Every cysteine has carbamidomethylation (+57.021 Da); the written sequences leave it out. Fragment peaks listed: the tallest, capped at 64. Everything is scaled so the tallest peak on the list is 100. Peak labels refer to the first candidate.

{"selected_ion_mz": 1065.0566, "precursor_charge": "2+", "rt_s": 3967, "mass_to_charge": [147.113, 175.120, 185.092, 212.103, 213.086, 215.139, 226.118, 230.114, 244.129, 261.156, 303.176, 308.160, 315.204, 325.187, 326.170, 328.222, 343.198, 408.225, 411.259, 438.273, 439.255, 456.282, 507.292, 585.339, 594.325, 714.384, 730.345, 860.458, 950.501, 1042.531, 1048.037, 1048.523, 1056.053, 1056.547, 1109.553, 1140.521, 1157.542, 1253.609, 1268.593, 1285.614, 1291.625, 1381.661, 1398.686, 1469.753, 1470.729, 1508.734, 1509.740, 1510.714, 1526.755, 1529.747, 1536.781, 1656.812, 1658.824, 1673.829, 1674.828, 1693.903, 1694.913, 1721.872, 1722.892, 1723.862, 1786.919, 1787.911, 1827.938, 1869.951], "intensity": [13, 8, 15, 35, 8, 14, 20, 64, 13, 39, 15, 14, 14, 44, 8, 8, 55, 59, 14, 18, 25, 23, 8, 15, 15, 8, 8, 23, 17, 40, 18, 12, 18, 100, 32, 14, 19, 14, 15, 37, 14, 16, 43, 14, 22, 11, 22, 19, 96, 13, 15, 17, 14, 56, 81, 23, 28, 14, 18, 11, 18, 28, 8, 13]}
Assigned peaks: 147.11 -> y(1), 261.16 -> y(2), 408.23 -> y(3), 507.29 -> y(4), 594.33 -> y(5), 1285.61 -> y(11), 1526.76 -> y(14), 1673.83 -> y(15), 1786.92 -> y(16), 950.50 -> y(17)^2, 230.11 -> b(2), 343.20 -> b(3), 456.28 -> b(4), 1109.55 -> b(10), 1721.87 -> b(16), 244.13 -> y(2)-NH3, 1140.52 -> y(10)-NH3, 1268.59 -> y(11)-NH3, 1381.66 -> y(12)-NH3, 1508.73 -> y(14)-H2O, 1509.74 -> y(14)-NH3, 1656.81 -> y(15)-NH3, 212.10 -> b(2)-H2O, 213.09 -> b(2)-NH3, 325.19 -> b(3)-H2O, 326.17 -> b(3)-NH3, 438.27 -> b(4)-H2O, 439.26 -> b(4)-NH3, 585.34 -> b(5)-H2O, 714.38 -> b(7)-NH3, 1291.63 -> b(12)-NH3, 315.20 -> a(3), 1056.05 -> precursor-H2O^2, 1056.55 -> precursor-NH3^2, 215.14 -> int. TL, 328.22 -> int. TLL, 1674.83 -> y(15) isotope, 1787.91 -> y(16) isotope
Hits:
1) QTLLFGALQDAQINSVFNK + a sodium ion in place of a proton (+21.982 Da) (site open) (prob. 90%)
Protein match: U3 small nucleolar RNA-associated protein 25 homolog (UTP25, Q68CQ4)
Protein's organism: Homo sapiens
Neutral mass: 2128.099 Da

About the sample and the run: Sample species: Homo sapiens. The sample: strain: HEK293T; material: cells; treatment: paclitaxel (mitotic arrest); time: mitosis; medium: DMEM with 10% fetal bovine serum; extract: anti-FLAG immunoprecipitation, in-gel digest. Peptides were produced with trypsin as the protease. These are HCD spectra acquired on Q Exactive HF.